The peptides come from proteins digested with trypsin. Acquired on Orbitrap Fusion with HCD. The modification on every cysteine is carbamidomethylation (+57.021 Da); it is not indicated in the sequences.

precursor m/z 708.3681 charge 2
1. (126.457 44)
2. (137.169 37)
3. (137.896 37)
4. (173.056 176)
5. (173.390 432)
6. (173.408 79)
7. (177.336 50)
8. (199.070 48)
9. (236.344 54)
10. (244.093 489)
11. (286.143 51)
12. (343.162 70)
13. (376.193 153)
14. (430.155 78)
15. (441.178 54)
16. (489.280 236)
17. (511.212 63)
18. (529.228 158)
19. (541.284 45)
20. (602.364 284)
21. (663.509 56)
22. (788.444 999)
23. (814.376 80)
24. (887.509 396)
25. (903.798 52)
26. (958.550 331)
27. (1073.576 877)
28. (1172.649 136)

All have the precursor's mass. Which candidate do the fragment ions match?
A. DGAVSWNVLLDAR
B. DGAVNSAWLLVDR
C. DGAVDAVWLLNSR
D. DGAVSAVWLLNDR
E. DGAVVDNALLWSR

It's C: DGAVDAVWLLNSR. Compare the matched b and y ions: 5 for A, 5 for B, 13 for C, 5 for D and 5 for E.

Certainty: very strong
Peak labels: b2 = 173.056, b3 = 244.093, AVD internal = 286.143, b4 = 343.162, y3 = 376.193, y4 = 489.280, b6-H2O = 511.212, b6 = 529.228, y5 = 602.364, y6 = 788.444, b8 = 814.376, y7 = 887.509, y8 = 958.550, y9 = 1073.576, y10 = 1172.649